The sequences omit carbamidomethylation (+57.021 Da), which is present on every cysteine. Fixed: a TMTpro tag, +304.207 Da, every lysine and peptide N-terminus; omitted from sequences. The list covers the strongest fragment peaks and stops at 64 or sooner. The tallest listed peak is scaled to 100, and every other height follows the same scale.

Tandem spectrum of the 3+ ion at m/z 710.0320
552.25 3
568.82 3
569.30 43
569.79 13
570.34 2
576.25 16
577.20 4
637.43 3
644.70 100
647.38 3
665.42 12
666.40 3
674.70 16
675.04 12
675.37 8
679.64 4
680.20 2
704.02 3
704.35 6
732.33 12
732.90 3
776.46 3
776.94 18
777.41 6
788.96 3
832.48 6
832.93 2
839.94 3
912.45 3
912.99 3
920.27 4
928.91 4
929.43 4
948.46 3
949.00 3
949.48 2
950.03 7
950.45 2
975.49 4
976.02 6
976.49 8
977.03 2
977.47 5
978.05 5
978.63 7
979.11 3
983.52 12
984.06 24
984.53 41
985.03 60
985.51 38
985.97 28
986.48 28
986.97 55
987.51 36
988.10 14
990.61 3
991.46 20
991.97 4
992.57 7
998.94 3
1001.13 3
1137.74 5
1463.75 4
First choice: CSLPNDKEGSCPR
Confidence: 99%
Mods: only the fixed ones
Molecular formula: C75[13C]14H148N22[15N]4O29S2
Share of listed intensity explained: 22%
Backbone bonds with an ion: 6 of 12
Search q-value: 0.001
Source protein: WAP four-disulfide core domain protein 2 (WFDC2, F7HII1)
Observed mass: 2127.074 Da
Peptide ends: one end was not made by the enzyme
Order taken from the database: P4-D6, K7-E8, G9-C11, P12-R13
Peak labels:
ion	m/z
b2	552.25
y7^2+	569.30
y5	576.25
y5 isotope	577.20
a3	637.43
b3-18	647.38
b3	665.42
b3 isotope	666.40
y9-18^2+	675.04
y10^2+	732.33
b8^2+	776.94
y11^2+	788.96
y12^2+	832.48
b11^2+	928.91
b6	991.46
y7	1137.74
y10	1463.75

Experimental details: The sample derives from Macaca mulatta. Recorded for this sample: run type: fraction series; material: seminal fluid; mixed conditions: pre-THC, moderate THC, heavy THC and post-discontinuation samples plus pooled reference. Proteins were proteolysed with trypsin. Run on Orbitrap Fusion. Fragment tolerance: 0.5 m/z.